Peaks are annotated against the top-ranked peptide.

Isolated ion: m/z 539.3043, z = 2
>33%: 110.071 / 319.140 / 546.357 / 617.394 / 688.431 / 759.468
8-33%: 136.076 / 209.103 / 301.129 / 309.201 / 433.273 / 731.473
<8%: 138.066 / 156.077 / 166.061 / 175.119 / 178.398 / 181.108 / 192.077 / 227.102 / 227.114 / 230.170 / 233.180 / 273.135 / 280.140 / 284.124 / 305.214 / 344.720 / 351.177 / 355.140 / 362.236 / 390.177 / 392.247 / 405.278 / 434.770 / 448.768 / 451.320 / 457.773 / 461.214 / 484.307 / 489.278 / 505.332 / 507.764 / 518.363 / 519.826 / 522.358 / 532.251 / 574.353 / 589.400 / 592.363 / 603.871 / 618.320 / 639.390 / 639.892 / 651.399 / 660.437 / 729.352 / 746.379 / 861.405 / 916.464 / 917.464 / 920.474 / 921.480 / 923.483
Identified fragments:
y2 +HY: 319.140
y3 +A: 390.177
y4 +A: 461.214
y5 +A: 532.251
b1 +(tmtpro)-G: 362.236
b2 +A: 433.273
b3 +I: 546.357
b4 +A: 617.394
b5 +A: 688.431
b6 +A: 759.468
b7^2 +H: 448.768
y2-18: 301.129
a2: 405.278
a3: 518.363
a4: 589.400
a5: 660.437
a6: 731.473
int(AH-28): 181.108
int(AH): 209.103
int(AAH): 280.140
int(AAAH): 351.177
imm(H): 110.071
imm(Y): 136.076
whole tag: 305.214
Proposed sequence: (tmtpro)-GAIAAAHY (secure, 99%)
Mods: a TMTpro tag on the N-terminus; Formula: C43[13C]7H77N11[15N]2O13; Error: +0.1 ppm; Matched intensity: 80%; Bonds covered: 7 of 7; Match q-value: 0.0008; Protein's organism: Saccharomyces cerevisiae; Neutral mass: 1076.594 Da

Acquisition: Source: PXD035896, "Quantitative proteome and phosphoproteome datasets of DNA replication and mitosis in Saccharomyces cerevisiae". Sample: Saccharomyces cerevisiae. Sample conditions: strain: W303; material: cells; genotype: wild type; medium: YEPD (yeast extract, peptone, glucose); method: TMT isobaric labelling. Digest: trypsin. MS2 fragmentation method: HCD.